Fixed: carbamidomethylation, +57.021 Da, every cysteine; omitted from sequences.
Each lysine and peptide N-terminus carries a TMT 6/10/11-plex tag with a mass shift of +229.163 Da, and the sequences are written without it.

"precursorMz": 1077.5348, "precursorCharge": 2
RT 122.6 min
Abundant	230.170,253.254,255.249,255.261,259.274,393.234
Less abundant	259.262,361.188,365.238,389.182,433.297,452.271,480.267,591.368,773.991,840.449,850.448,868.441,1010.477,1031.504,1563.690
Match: YSPSGFYICSGDASGK - 99%
PTMs: only the fixed ones | Calculated monoisotopic mass: 2153.0505 Da | Explained intensity: 43% | Bond coverage: 8 of 15 | From protein: Actin-interacting protein 1 (MGAL_10B076930, A0A8B6HDB4) | Precursor neutral mass: 2153.055 Da
Peaks accounted for: whole tag = 230.17; a1 = 365.24; int(PSGF) = 389.18; b1 = 393.23; y2 = 433.30; a2 = 452.27; b2 = 480.27; y4 = 591.37; a6 = 840.45; y7 = 850.45; b6 = 868.44; y8 = 1010.48; b7 = 1031.50; b12 = 1563.69

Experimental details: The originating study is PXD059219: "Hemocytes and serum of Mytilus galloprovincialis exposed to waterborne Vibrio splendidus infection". Taxon: Mytilus galloprovincialis. Hemolymph pools centrifuged into hemocytes and serum; urea/thiourea/CHAPS lysis, acetone precipitation, TCEP/IAA, trypsin digestion; TMT-10plex labelling (5 control, 5 infected), high-pH reversed-phase fractionation into 8 fractions; nanoLC-MS/MS on LTQ-Orbitrap Elite. The sample: run type: fraction series; material: hemocytes; tmt mix: 5 control and 5 Vibrio splendidus infected pools; fraction: high pH fraction 6. The peptides result from digestion with trypsin. Instrument used: LTQ Orbitrap Elite.